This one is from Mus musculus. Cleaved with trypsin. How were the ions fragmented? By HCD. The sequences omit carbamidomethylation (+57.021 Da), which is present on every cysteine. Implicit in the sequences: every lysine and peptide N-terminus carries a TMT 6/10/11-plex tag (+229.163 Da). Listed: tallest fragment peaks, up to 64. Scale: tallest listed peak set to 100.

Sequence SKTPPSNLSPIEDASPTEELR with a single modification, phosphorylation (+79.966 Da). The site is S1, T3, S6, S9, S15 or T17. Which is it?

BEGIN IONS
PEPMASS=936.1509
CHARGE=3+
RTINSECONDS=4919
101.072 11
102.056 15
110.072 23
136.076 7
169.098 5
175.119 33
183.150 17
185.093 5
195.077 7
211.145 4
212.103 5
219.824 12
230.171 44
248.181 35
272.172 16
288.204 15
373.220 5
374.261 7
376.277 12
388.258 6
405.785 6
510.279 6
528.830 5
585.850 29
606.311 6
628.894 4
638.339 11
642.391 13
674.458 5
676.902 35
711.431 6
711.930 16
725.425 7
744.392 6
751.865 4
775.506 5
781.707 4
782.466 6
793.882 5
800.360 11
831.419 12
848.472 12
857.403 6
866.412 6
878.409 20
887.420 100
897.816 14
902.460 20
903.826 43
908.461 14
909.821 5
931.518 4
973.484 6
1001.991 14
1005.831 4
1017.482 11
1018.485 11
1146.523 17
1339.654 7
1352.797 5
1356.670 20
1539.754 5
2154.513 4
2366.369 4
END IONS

A modification at S9 accounts for b6²⁺ at 528.830, b7²⁺ at 585.850 and b8²⁺ at 642.391, whereas one at S6 does not. The ion evidence from b3²⁺ at 388.258, b7²⁺ at 585.850 and b8²⁺ at 642.391 matches a modified S9 and not a modification on T3. Checked against y8 at 902.460, y10 at 1146.523 and y12 at 1356.670: S9 fits, no fit for S15. The modification is placed on S9, which gives SKTPPSNLS(ph)PIEDASPTEELR.

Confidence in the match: firm
Interpreted peaks: y1 175.119, y2 288.204, y6 744.392, y7 831.419, y8 902.460, y9 1017.482, y10 1146.523, y12 1356.670, b2 674.458, b3 775.506, b3²⁺ 388.258, b6²⁺ 528.830, b7²⁺ 585.850, b8²⁺ 642.391, y12-NH3 1339.654, b9-H3PO4 1352.797, b9-H3PO4²⁺ 676.902, b10-H3PO4²⁺ 725.425, imm(E) 102.056, cleaved tag 230.171, y9 isotope 1018.485